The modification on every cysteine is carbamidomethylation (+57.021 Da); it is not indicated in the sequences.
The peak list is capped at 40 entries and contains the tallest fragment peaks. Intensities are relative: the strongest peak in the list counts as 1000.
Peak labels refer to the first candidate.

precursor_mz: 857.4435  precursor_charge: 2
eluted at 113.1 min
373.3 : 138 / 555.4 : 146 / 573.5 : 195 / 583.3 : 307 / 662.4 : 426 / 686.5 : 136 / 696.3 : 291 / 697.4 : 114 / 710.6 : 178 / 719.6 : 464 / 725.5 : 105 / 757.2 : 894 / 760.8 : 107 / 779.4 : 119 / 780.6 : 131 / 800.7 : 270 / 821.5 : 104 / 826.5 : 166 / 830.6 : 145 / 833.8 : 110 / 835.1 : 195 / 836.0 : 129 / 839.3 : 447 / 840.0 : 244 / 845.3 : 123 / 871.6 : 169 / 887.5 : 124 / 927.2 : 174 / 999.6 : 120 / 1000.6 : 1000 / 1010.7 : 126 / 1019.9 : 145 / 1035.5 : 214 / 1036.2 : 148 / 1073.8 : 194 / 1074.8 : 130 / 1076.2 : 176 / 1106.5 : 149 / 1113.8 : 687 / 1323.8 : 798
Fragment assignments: [(573.5, "y5"), (686.5, "y6"), (871.6, "y8"), (1000.6, "y9"), (1113.8, "y10"), (1323.8, "y12"), (662.4, "y12++"), (719.6, "y13++"), (555.4, "y5-H2O"), (710.6, "y13-H2O++"), (373.3, "b3-H2O"), (583.3, "b5-H2O"), (826.5, "b7-NH3"), (1010.7, "b9-H2O")]
Suggested sequence: EFNPIIENALDTTTK(+8.01)
Match probability: 0.99
Mods: a heavy SILAC label on K15
Elemental formula: C69[13C]6H120N16[15N]2O27
Theoretical neutral mass: 1712.8712 Da
Mass error: +0.7 ppm
Intensity explained: 49%
Backbone bonds with an ion: 7 of 14
Source protein: ribonucleoside-diphosphate reductase (nrdF, A0A0H3K6R4)
Species: Staphylococcus aureus

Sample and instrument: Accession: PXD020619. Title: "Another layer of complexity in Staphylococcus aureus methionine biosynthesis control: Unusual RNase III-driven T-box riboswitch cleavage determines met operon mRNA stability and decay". Species sampled: Staphylococcus aureus subsp. aureus str. Newman. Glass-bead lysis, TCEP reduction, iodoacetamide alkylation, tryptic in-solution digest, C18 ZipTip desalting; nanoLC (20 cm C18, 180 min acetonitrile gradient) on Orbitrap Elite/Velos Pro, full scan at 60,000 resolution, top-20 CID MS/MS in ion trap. The peptides result from digestion with trypsin. Fragmentation type: CID. Fragment tolerance: 0.5 m/z.